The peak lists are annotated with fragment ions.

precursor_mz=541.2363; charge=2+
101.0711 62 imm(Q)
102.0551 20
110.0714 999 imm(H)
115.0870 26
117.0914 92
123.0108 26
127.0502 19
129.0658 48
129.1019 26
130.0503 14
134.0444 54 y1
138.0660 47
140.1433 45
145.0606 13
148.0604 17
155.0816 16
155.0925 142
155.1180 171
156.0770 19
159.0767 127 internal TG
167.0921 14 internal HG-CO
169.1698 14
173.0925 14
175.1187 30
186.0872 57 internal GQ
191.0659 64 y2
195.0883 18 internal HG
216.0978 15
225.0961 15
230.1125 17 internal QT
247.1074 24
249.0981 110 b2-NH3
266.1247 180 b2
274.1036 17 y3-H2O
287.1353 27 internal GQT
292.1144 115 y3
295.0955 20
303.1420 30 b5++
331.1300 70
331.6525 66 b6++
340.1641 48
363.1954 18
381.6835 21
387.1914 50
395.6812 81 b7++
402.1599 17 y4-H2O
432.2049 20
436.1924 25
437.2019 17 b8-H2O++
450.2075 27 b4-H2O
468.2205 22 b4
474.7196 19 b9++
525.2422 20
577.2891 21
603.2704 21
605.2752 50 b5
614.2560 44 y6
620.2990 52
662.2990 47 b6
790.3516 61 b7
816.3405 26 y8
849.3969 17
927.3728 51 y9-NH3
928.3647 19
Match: HQTTHGQTGD
Assignment confidence: 0.99
Next best: n/a
Mods: none
Mass error: -0.4 ppm
Backbone bonds with an ion: 7 of 9
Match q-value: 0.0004
Protein: Filaggrin-2 (FLG2, Q5D862)
Observed mass: 1080.458 Da
Specificity: one end was not made by the enzyme
Order not fixed by the main ion series: H1-Q2

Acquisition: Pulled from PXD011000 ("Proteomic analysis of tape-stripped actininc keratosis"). This sample is of Homo sapiens origin. Conditions of this sample: material: skin stratum corneum (tape strip); clinical group: normal skin. Cleaved with trypsin. Tandem mass spectra were obtained on Q Exactive by means of HCD fragmentation.